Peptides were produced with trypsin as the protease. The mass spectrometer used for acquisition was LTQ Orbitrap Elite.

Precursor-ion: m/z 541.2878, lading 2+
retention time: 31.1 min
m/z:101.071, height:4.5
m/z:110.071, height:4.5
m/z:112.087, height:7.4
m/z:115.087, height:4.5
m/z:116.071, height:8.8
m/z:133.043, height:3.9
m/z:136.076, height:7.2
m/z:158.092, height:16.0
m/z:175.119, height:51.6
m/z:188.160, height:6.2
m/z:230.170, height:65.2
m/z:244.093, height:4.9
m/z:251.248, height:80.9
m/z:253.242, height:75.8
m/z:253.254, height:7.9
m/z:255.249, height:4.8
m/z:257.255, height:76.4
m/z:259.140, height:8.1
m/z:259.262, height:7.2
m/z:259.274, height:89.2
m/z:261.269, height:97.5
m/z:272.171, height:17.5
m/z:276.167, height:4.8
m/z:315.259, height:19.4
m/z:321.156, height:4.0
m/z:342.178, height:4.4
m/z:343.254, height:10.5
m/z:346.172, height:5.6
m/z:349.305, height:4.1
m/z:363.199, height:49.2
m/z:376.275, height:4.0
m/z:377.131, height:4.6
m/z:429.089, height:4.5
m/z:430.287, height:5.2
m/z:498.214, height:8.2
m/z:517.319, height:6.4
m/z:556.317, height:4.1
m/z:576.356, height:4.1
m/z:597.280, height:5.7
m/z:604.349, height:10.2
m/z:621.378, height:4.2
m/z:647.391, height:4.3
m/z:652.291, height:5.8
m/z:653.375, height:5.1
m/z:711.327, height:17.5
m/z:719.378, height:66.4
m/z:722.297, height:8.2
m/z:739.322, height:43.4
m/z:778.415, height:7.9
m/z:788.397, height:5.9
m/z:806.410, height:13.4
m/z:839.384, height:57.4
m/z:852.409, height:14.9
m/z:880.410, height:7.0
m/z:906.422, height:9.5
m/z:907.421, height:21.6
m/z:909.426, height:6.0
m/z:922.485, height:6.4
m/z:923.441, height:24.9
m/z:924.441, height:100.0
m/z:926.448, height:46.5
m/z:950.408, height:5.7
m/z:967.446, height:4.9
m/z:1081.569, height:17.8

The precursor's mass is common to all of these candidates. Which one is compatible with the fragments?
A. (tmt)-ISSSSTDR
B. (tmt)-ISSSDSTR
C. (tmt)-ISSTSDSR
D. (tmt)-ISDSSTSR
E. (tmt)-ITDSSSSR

Candidate B.

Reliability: 99%
Marked peaks: imm(R-NH3) 112.087, y1-NH3 158.092, y1 175.119, whole tag 230.170, y2-NH3 259.140, y2 276.167, a1 315.259, b1 343.254, y3-NH3 346.172, y3 363.199, int(SSSD) 377.131, b2 430.287, b3 517.319, a4 576.356, b4 604.349, y6 652.291, b5 719.378, y7-NH3 722.297, y7 739.322, a6 778.415, b6-H2O 788.397, b6 806.410, parent 1081.569